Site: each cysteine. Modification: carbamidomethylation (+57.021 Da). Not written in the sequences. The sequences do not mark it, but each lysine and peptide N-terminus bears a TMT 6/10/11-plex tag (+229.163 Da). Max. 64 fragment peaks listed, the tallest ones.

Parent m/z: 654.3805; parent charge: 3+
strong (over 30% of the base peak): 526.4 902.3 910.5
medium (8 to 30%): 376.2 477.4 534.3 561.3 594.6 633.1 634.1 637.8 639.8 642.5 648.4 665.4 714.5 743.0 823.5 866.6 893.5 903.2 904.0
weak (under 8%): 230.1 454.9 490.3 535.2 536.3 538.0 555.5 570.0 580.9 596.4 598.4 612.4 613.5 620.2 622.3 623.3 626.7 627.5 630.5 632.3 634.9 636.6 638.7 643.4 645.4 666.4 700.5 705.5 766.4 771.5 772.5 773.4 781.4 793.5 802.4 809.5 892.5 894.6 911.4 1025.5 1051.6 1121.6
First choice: NLRPLLDSGTMGTK
Probability correct: 0.99
Mass error: +0.8 ppm
Matched intensity: 46%
Bonds covered: 10 of 13
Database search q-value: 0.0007
Source protein: Ubiquitin-like modifier-activating enzyme 6 (UBA6, A0AVT1)
Residues: 584-597
Taxon: Homo sapiens
Observed mass: 1960.120 Da
Order not fixed by the main ion series: L2-R3, P4-L6
Assignments: 376.2 -> y1 | 477.4 -> y2 | 526.4 -> b7²⁺ | 534.3 -> y3 | 535.2 -> y3 iso1 | 596.4 -> b3-NH3 | 598.4 -> b9²⁺ | 613.5 -> b3 | 639.8 -> b10-H2O²⁺ | 665.4 -> y4 | 666.4 -> y4 iso1 | 714.5 -> b11²⁺ | 743.0 -> b12²⁺ | 766.4 -> y5 | 793.5 -> b13²⁺ | 809.5 -> y13²⁺ | 823.5 -> y6 | 892.5 -> y7-H2O | 910.5 -> y7 | 911.4 -> y7 iso1 | 1025.5 -> y8 | 1051.6 -> b7

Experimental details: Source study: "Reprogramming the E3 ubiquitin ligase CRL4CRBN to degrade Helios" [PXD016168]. The sample is from Homo sapiens. Recorded for this sample: run type: fraction series; strain: Jurkat; material: cells; health: T-cell acute lymphoblastic leukemia cell line; time: 4 hours; tmt channels: vehicle (DMSO) x3, ALV1 1 µM, ALV2 1 µM; fraction: 5. Proteolytic enzyme: trypsin. Acquisition: CID on Orbitrap Fusion Lumos. Low-resolution MS/MS; allow 0.5 m/z on fragment masses.